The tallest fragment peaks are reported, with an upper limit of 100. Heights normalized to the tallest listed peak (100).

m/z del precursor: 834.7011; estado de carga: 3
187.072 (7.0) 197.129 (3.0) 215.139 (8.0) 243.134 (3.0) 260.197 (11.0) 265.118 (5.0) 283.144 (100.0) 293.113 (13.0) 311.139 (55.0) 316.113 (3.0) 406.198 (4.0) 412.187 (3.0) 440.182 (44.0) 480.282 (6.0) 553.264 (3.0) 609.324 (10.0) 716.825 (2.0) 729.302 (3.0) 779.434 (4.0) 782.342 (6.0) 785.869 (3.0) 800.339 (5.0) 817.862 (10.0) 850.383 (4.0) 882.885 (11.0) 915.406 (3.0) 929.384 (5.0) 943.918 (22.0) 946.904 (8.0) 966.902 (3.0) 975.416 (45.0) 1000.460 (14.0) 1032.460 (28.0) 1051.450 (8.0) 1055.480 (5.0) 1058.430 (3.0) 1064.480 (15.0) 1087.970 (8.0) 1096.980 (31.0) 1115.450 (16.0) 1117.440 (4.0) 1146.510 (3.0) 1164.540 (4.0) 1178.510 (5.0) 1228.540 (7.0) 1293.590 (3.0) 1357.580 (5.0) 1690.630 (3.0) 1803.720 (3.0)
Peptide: FYELGEEAMEM[Oxidation]FREDEGYIK
Assignment confidence: strong
Lower-ranked matches: FYELGEEAM[Oxidation]EMFREDEGYIK (very weak)
Localization is not certain.
PTMs: oxidation on M11
Formula: C111H160N24O38S2
Monoisotopic mass: 2501.0767 Da
Mass error: +1.9 ppm
Source protein: Potassium voltage-gated channel subfamily A member 2 (Kcna2, P63141)
Residues: 115-134
Precursor neutral mass: 2501.081 Da
Order taken from the database: F1-Y2, E10-D15, G17-Y18, I19-K20
Identified fragments for the leading candidate:
m/z 283.144: a2
m/z 311.139: b2
m/z 975.416: y16^2
m/z 440.182: b3
m/z 293.113: int. YE
m/z 260.197: y2
m/z 609.324: y5
m/z 817.862: y13^2
m/z 215.139: int. EL-CO
m/z 946.904: y15^2
m/z 1087.970: y18-NH3^2
m/z 187.072: int. GE
m/z 480.282: y4
m/z 782.342: y12^2
m/z 265.118: int. YE-CO
m/z 406.198: int. YEL
m/z 243.134: int. EL
m/z 316.113: int. GEE
m/z 412.187: a3
m/z 553.264: b4
m/z 785.869: y13-CH4SO^2
m/z 966.902: y16-NH3^2
m/z 716.825: y11^2

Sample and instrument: Organism of origin: Mus musculus. Sample conditions: material: brain. Digestion: trypsin. Instrument: Q Exactive.